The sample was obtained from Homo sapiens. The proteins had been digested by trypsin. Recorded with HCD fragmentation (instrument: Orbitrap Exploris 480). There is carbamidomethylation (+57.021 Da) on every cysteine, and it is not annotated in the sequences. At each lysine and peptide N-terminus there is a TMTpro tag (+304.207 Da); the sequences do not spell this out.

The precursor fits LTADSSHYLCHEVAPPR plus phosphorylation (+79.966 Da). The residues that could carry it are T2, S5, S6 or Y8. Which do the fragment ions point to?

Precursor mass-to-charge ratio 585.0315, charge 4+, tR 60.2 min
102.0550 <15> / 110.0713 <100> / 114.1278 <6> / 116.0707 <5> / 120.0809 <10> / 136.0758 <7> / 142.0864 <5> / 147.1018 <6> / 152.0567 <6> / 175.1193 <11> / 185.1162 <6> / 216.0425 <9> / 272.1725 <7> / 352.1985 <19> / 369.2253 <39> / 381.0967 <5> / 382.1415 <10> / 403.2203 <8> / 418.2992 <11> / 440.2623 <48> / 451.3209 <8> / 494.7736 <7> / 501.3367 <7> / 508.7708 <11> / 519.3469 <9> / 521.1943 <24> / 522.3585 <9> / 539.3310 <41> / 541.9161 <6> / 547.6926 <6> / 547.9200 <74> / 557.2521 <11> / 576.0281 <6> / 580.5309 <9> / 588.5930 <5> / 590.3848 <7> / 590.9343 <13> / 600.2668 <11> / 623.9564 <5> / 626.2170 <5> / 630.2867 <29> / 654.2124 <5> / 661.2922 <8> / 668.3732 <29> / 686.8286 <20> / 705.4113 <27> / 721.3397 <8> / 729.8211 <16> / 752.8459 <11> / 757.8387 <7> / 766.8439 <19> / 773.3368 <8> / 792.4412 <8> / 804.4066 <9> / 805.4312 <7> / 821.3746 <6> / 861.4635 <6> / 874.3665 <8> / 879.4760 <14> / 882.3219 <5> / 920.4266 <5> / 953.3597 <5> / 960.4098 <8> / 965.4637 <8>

Ion evidence (b7++ at 508.7708, y11++ at 729.8211 and b6 at 879.4760) fits Y8, not S6. The signal assigned to b7++ at 508.7708, y11++ at 729.8211 and b6 at 879.4760 is compatible with Y8 and not with S5. Ion(s) b4 at 705.4113, y11++ at 729.8211 and b6 at 879.4760: match for Y8, no match for T2. The residue carrying it is Y8: LTADSSHY(+79.97)LCHEVAPPR.

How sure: 99%
Explained peaks: Imm-E (102.0550), Imm-H (110.0713), Imm-Y (136.0758), y1 (175.1193), y3++ (185.1162), Imm-Y(ph) (216.0425), y2 (272.1725), y3-NH3 (352.1985), y3 (369.2253), internal-HY(+79.97) (381.0967), y7++ (403.2203), b1 (418.2992), y4 (440.2623), b2-H2O (501.3367), b7++ (508.7708), b2 (519.3469), y5 (539.3310), b11+++ (557.2521), precursor-H2O++++ (580.5309), b3 (590.3848), b12+++ (600.2668), b8++ (630.2867), internal-HY(+79.97)LC (654.2124), y10++ (661.2922), y6 (668.3732), b9++ (686.8286), b4 (705.4113), y11++ (729.8211), b10-H2O++ (757.8387), b10++ (766.8439), y12++ (773.3368), b5 (792.4412), y7 (805.4312), b6-H2O (861.4635), y14++ (874.3665), b6 (879.4760), y16++ (960.4098), y8 (965.4637)